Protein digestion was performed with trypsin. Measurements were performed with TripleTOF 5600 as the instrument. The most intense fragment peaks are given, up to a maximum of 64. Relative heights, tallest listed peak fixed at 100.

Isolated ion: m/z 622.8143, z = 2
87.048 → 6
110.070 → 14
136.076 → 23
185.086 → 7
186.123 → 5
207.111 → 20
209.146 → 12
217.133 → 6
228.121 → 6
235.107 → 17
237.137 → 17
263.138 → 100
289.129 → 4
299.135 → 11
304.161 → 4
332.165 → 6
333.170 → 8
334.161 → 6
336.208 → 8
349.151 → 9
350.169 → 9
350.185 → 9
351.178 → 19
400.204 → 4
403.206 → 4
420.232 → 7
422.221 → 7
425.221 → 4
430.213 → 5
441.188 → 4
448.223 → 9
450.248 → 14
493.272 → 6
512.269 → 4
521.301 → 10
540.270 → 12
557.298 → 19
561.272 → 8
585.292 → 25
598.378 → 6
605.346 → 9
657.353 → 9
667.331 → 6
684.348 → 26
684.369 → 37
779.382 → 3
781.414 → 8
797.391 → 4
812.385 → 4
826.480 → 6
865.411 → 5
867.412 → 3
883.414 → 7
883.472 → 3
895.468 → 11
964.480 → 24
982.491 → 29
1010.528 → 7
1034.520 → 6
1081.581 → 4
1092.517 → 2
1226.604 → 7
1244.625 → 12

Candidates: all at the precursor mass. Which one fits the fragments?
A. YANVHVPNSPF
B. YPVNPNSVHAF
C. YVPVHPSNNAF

A: YANVHVPNSPF.

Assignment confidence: 0.99
Peaks accounted for:
110.070  imm(H)
136.076  imm(Y)
207.111  a2
235.107  b2
237.137  internal-VH
263.138  y2
299.135  internal-PNS
332.165  y3-H2O
334.161  b6-NH3^2+
336.208  internal-VHV
349.151  b3
350.169  y3
351.178  internal-NVH
420.232  a4
422.221  internal-ANVH
430.213  b4-H2O
448.223  b4
450.248  internal-NVHV
540.270  b10^2+
561.272  y5
585.292  b5
667.331  b6-NH3
684.348  b6
779.382  y7-H2O
781.414  b7
797.391  y7
895.468  b8
964.480  b9-H2O
982.491  b9
1010.528  y9
1081.581  y10
1244.625  precursor